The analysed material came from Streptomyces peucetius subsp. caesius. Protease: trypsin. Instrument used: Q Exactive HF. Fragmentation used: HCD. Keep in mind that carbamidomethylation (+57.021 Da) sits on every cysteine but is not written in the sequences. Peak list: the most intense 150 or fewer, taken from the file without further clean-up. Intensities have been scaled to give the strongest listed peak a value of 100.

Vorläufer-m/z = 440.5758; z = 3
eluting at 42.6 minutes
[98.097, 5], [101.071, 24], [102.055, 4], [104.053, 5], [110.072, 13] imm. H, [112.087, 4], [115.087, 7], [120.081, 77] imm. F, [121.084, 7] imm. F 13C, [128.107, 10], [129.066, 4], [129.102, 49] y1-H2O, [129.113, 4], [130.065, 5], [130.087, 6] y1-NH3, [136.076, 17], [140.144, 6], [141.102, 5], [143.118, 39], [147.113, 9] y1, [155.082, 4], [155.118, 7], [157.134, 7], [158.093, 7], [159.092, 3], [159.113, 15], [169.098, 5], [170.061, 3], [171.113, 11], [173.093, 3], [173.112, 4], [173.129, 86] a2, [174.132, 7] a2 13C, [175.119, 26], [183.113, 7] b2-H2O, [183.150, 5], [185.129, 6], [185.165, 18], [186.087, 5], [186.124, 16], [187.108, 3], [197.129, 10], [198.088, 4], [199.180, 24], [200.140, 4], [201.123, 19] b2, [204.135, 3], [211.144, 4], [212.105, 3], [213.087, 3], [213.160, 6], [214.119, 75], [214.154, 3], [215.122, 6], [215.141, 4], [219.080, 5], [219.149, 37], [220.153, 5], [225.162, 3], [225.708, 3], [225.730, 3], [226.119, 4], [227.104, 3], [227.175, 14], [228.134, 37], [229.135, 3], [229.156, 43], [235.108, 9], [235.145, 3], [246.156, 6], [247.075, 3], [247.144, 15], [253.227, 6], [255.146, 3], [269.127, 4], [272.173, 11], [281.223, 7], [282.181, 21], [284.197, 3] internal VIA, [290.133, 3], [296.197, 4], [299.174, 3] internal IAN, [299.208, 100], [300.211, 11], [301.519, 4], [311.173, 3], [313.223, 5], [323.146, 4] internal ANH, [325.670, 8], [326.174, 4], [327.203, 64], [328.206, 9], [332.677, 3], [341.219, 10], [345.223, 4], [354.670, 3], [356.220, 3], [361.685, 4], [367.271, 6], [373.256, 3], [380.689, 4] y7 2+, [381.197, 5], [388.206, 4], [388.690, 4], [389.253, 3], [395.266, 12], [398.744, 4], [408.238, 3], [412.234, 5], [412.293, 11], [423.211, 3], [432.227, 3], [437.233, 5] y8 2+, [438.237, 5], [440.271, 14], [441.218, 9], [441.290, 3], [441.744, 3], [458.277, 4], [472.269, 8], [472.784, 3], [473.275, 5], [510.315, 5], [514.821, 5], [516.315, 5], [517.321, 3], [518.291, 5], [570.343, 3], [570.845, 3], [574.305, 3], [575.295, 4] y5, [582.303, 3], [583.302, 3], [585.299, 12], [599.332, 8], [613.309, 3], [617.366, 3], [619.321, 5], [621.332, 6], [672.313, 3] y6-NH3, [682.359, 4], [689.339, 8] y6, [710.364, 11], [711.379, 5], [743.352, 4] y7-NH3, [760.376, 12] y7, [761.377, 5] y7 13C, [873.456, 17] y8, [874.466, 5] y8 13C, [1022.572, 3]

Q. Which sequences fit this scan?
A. TVFVIANHFGSK (99%)

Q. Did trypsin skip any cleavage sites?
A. It has none.

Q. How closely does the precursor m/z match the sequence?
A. With a calculated m/z of 440.5751, the error comes to +1.7 ppm.